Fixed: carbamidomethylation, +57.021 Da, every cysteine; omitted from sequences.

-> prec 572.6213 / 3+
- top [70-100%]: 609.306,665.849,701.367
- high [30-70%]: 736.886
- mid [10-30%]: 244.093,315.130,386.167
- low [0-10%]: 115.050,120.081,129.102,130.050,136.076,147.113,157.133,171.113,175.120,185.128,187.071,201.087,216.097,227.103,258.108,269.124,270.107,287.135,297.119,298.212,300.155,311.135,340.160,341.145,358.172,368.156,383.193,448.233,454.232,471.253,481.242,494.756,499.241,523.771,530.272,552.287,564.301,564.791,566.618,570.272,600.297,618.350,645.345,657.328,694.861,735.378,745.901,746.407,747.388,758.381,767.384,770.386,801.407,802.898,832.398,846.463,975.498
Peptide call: GGEAALASARPATDCLR
Reliability: 99%
Runners-up: none
Modified residues: only the fixed ones | Calculated mass: 1714.8421 Da | Error: +0.0 ppm | Bond coverage: 10 of 16 | Order not fixed by the main ion series: A7-S8, P11-D14, C15-L16
Ion assignments: 609.306 = y11++, 665.849 = y12++, 701.367 = y13++, 736.886 = y14++, 244.093 = b3, 315.130 = b4, 386.167 = b5, 530.272 = y9++, 832.398 = y7, 115.050 = b2, 448.233 = y3, 201.087 = internal-EA, 566.618 = parent-H2O+++, 801.407 = y15++, 258.108 = internal-GEA, 358.172 = a5, 368.156 = b5-H2O, 297.119 = b4-H2O, 157.133 = internal-AL-CO, 494.756 = y8++, 600.297 = y11-H2O++, 185.128 = internal-AL, 287.135 = a4, 175.120 = y1, 187.071 = internal-GE, 216.097 = a3, 481.242 = b6-H2O

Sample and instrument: Sample details: run type: standard. Fragmentation mode: HCD. Source: synthetic peptides.